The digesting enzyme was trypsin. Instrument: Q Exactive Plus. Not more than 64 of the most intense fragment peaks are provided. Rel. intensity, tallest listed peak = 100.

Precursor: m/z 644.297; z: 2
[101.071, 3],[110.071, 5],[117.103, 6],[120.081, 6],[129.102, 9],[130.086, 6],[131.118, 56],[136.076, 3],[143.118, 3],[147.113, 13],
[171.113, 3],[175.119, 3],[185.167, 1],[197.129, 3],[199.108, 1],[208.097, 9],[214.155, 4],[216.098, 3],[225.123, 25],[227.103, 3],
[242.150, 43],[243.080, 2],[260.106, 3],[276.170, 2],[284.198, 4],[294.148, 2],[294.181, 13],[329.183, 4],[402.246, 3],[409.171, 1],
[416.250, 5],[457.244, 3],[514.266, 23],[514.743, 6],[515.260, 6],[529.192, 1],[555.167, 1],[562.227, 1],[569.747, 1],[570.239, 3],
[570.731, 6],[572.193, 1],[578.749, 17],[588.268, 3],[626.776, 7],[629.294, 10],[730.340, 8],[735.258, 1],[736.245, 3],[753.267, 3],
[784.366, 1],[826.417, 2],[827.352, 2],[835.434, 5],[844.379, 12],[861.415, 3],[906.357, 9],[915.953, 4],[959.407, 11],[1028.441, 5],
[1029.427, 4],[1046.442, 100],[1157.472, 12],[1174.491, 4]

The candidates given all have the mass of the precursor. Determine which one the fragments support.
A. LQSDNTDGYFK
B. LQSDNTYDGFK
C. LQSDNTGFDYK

Option A, LQSDNTDGYFK. The matched b and y ions number 12 for A, 10 for B and 9 for C.

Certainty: 99%
Marked peaks:
- immonium Q, 101.071
- immonium F, 120.081
- y1-H2O, 129.102
- y1-NH3, 130.086
- immonium Y, 136.076
- y1, 147.113
- a2, 214.155
- int QS, 216.098
- b2-NH3, 225.123
- b2, 242.150
- y2-H2O, 276.170
- y2, 294.181
- b3, 329.183
- y3, 457.244
- y4, 514.266
- y10-H2O^2, 578.749
- y5, 629.294
- y6, 730.340
- y7-NH3, 827.352
- y7, 844.379
- y8, 959.407
- y9, 1046.442
- y10-NH3, 1157.472
- y10, 1174.491